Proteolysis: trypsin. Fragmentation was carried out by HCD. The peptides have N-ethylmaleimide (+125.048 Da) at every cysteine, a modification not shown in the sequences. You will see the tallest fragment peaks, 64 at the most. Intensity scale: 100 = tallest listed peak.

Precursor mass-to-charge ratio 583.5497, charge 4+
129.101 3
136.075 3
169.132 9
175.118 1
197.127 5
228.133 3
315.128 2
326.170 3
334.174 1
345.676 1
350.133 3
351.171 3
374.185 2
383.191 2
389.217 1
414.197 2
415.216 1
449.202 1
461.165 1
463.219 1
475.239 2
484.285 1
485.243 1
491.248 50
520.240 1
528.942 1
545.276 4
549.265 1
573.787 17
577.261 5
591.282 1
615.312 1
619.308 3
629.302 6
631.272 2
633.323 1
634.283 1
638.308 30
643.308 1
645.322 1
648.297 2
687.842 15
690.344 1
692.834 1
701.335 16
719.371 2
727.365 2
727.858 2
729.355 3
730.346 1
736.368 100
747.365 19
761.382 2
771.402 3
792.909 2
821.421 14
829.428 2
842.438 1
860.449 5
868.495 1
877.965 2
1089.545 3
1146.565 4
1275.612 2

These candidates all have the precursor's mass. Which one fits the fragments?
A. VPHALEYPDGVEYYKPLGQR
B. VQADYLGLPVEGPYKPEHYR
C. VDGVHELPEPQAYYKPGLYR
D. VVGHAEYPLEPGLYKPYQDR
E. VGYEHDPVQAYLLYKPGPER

VQADYLGLPVEGPYKPEHYR (B).

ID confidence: 99%
Peak assignments: 136.075 [imm(Y)] | 169.132 [internal PV-28] | 175.118 [y1] | 197.127 [internal PV] | 228.133 [b2] | 315.128 [internal QAD] | 326.170 [internal PVE] | 334.174 [internal YLG] | 350.133 [internal ADY] | 351.171 [y5^2] | 383.191 [internal PVEG] | 389.217 [internal PYK] | 414.197 [b4] | 415.216 [y6^2] | 449.202 [internal DYLG] | 463.219 [internal ADYL] | 475.239 [y3] | 491.248 [y12^3] | 528.942 [y13^3] | 545.276 [y8^2] | 549.265 [a5] | 573.787 [y9^2] | 577.261 [b5] | 615.312 [internal PYKPE] | 629.302 [y10-18^2] | 638.308 [y10^2] | 643.308 [internal PVEGPY] | 687.842 [y11^2] | 690.344 [b6] | 701.335 [y5] | 719.371 [a7] | 727.365 [y12-18^2] | 727.858 [y12-17^2] | 729.355 [b7-18] | 736.368 [y12^2] | 747.365 [b7] | 792.909 [y13^2] | 821.421 [y14^2] | 829.428 [y6] | 842.438 [b8-18] | 860.449 [b8] | 877.965 [y15^2] | 1089.545 [y8] | 1146.565 [y9] | 1275.612 [y10]